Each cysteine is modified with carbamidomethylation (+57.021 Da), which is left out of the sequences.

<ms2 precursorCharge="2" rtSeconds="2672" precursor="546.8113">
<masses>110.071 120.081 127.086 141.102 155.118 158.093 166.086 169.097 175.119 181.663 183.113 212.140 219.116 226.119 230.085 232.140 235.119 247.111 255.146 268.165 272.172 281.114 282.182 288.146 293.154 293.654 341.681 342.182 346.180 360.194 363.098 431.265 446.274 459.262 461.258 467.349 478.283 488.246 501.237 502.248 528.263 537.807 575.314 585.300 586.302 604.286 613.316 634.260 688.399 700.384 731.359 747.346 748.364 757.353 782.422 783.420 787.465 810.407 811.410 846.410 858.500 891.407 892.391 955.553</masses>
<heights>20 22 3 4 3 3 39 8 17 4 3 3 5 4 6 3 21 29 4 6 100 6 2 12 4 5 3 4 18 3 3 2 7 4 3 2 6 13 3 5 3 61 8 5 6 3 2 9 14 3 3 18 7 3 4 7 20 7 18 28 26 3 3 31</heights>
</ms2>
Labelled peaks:
mz,ion
110.071,H immonium
158.093,y1-17
175.119,y1
235.119,b2
268.165,PAV internal
288.146,b3-18
446.274,y4
478.283,y9(2+)
537.807,precursor-18(2+)
575.314,y5
688.399,y6
700.384,b7-18
787.465,y7
858.500,y8
955.553,y9
Match: HPAVIEAVTR, probability 0.99
Elemental formula: C48H81N15O14 | Theoretical neutral mass: 1091.6087 Da | Precursor mass error: -0.6 ppm | Intensity explained: 36% | Bonds covered: 7 of 9 | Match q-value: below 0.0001 | Neutral mass: 1091.608 Da | Stretches of unproven order: A7-T9
Looks chimeric with: VM(+15.99)VICSDPR/2 at m/z 546.76, with b2 247.111, y2 272.172, b3 346.180, b4 459.262, y5 634.260, y6 747.346, y7 846.410

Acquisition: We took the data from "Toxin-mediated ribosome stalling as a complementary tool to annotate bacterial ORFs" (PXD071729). Origin (species): Mycobacterium tuberculosis H37Rv. For digestion, trypsin was used. The measurements were made on Orbitrap Eclipse.